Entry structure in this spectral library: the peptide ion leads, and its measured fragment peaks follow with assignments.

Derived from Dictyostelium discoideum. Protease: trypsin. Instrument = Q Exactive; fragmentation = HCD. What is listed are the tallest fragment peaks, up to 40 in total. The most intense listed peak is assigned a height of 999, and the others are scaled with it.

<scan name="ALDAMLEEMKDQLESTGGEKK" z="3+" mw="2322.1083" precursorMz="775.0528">
<mz_values>185.129 187.072 227.103 229.119 234.146 243.134 273.136 275.208 300.157 301.129 318.112 362.342 371.194 502.235 660.343 678.345 706.375 726.366 749.377 790.382 835.416 846.407 854.900 902.951 911.456 911.954 948.501 949.488 976.971 991.482 1010.965 1012.483 1012.986 1070.012 1070.499 1076.563 1191.598 1192.577 1319.688 1450.723</mz_values>
<intensity_values>460 133 136 129 195 116 557 140 942 125 317 442 355 128 141 766 473 215 456 135 374 300 486 127 431 698 298 253 501 264 122 283 435 704 999 329 559 311 241 207</intensity_values>
<ann>"b_2" "int(DA)" "" "int(LD)" "" "int(LE)" "" "y_2" "b_3" "" "int(DAM)" "" "b_4" "b_5" "y_12²⁺" "" "y_7" "" "" "y_14²⁺" "y_8" "y_15-NH3²⁺" "y_15²⁺" "y_16-NH3²⁺" "y_16²⁺" "y_16²⁺ iso1" "y_9" "" "y_17²⁺" "" "" "y_18²⁺" "y_18²⁺ iso1" "y_19²⁺" "" "y_10" "y_11" "" "y_12" "y_13"</ann>
</scan>
Confidence in the match: almost certain, 99%

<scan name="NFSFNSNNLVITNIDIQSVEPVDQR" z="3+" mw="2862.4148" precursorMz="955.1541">
<mz_values>196.661 197.130 201.124 216.099 228.134 229.118 234.124 262.119 303.179 329.183 331.143 343.161 349.151 360.725 360.769 418.204 427.184 444.211 468.356 489.306 557.293 614.327 743.372 842.436 929.470 1021.445 1039.462 1040.504 1057.537 1120.518 1137.536 1170.614 1250.607 1285.640</mz_values>
<intensity_values>37 45 52 95 59 61 244 157 999 71 80 66 57 89 93 55 65 247 72 86 177 949 653 257 750 178 90 241 358 178 84 96 77 385</intensity_values>
<ann>"" "int(PV)" "int(ID-CO)" "int(TN)" "int(NL)" "int(ID)" "a_2" "b_2" "y_2" "int(ITN)" "b_3-H2O" "int(NID)" "b_3" "" "" "y_3" "" "int(TNID)" "" "" "" "y_5" "y_6" "y_7" "y_8" "b_9-NH3" "" "y_9-NH3" "y_9" "b_10-NH3" "b_10" "y_10" "" "y_11"</ann>
</scan>
Confidence in the match: almost certain, 99%

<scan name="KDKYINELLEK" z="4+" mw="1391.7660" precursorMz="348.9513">
<mz_values>101.108 102.056 120.081 129.103 130.087 136.076 147.113 157.098 207.113 215.140 222.124 226.083 226.119 240.135 243.134 244.094 244.130 249.160 258.146 276.156 302.180 310.693 353.219 359.202 373.197 381.712 389.240 415.213 423.721 428.715 432.237 437.229 437.720 446.236 480.267 517.282 535.290 632.303 646.324 648.368</mz_values>
<intensity_values>58 377 54 999 559 381 697 76 57 258 74 96 83 152 108 75 131 57 783 336 103 105 57 133 99 58 556 90 83 122 81 90 113 101 65 57 52 92 87 66</intensity_values>
<ann>"a_1" "E immonium" "" "y_1-H2O" "y_1-NH3" "Y immonium" "y_1" "" "" "int(EL-CO)" "" "int(NE-H2O)" "b_2-H2O" "" "int(EL)" "int(NE)" "b_2" "" "y_2-H2O" "y_2" "" "" "" "" "b_6-NH3²⁺" "b_6²⁺" "y_3" "" "" "" "" "b_7-H2O²⁺" "b_7-NH3²⁺" "b_7²⁺" "" "b_4-H2O" "b_4" "" "" "b_5"</ann>
</scan>
Confidence in the match: almost certain, 99%

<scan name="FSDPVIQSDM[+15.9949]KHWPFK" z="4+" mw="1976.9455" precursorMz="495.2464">
<mz_values>147.113 157.061 159.092 169.134 185.092 197.129 207.113 213.088 217.134 231.125 242.151 245.129 259.634 294.181 312.156 324.147 332.125 350.137 391.235 399.188 404.183 447.188 463.258 518.264 533.253 546.259 564.286 577.317 596.284 611.296 619.309 619.806 644.281 651.310 651.809 685.361 714.372 716.861 801.349 1127.556</mz_values>
<intensity_values>276 115 253 813 112 374 249 218 377 367 95 195 96 352 110 196 274 399 999 107 178 492 184 303 113 606 188 454 262 98 230 499 186 284 417 268 209 242 96 177</intensity_values>
<ann>"y_1" "" "W immonium" "int(PV-CO)" "int(DP-CO)" "int(PV)" "a_2" "int(DP)" "int(PF-CO)" "" "int(IQ)" "int(PF)" "" "y_2" "int(DPV)" "int(HW)" "b_3-H2O" "b_3" "y_3" "int(SDPV)" "" "b_4" "" "a_5" "" "b_5" "y_9-CH4SO²⁺" "y_4" "y_9²⁺" "b_15³⁺" "" "" "" "y_10-H2O²⁺" "y_10-NH3²⁺" "" "y_5" "y_11²⁺" "" ""</ann>
</scan>
Confidence in the match: almost certain, 99%

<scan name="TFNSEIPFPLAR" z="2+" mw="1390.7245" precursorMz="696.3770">
<mz_values>101.072 102.056 110.072 120.081 129.103 136.076 147.114 173.129 175.119 176.107 183.115 184.073 201.124 202.083 203.122 215.140 221.129 229.119 231.117 249.124 282.184 313.116 331.126 361.027 363.170 402.248 439.269 456.295 561.233 579.240 700.416 792.436 813.504 863.451 891.507 942.543 1029.569 1126.587 1143.614 1192.587</mz_values>
<intensity_values>39 35 30 249 142 41 40 222 157 33 27 30 245 102 44 26 480 103 28 210 28 46 120 33 36 30 70 101 41 31 999 110 193 67 31 69 90 35 179 112</intensity_values>
<ann>"" "E immonium" "" "F immonium" "" "" "" "" "y_1" "" "" "int(NS-H2O)" "" "int(NS)" "" "" "a_2" "" "b_2-H2O" "b_2" "int(PLA)" "int(NSE-H2O)" "int(NSE)" "" "b_3" "" "y_4-NH3" "y_4" "b_5-H2O" "b_5" "y_6" "" "y_7" "" "" "y_8" "y_9" "y_10-NH3" "y_10" ""</ann>
</scan>
Confidence in the match: almost certain, 99%

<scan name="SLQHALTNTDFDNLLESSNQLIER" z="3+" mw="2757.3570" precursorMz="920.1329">
<mz_values>200.104 201.123 216.099 228.135 243.135 304.162 347.173 348.158 362.098 417.246 530.329 537.285 541.274 650.364 664.306 729.341 751.416 772.426 785.880 811.379 859.468 860.459 865.452 929.483 946.496 966.503 1007.200 1029.555 1057.533 1075.542 1081.530 1108.518 1181.565 1188.625 1201.559 1253.594 1343.644 1457.684 1458.670 1570.727</mz_values>
<intensity_values>263 61 64 55 128 193 71 139 310 133 71 268 65 253 56 63 150 163 228 66 365 112 60 70 785 125 56 110 175 999 204 64 55 726 55 60 60 69 159 112</intensity_values>
<ann>"" "b_2" "int(TN)" "int(NL)" "int(LE)" "y_2" "" "" "" "y_3" "y_4" "b_5" "b_10²⁺" "b_6" "" "b_13²⁺" "b_7" "y_6" "b_14²⁺" "" "y_7" "" "b_8" "y_8-NH3" "y_8" "b_9" "" "" "y_9-H2O" "y_9" "b_10" "" "" "y_10" "" "" "b_12" "b_13" "" "b_14"</ann>
</scan>
Confidence in the match: almost certain, 99%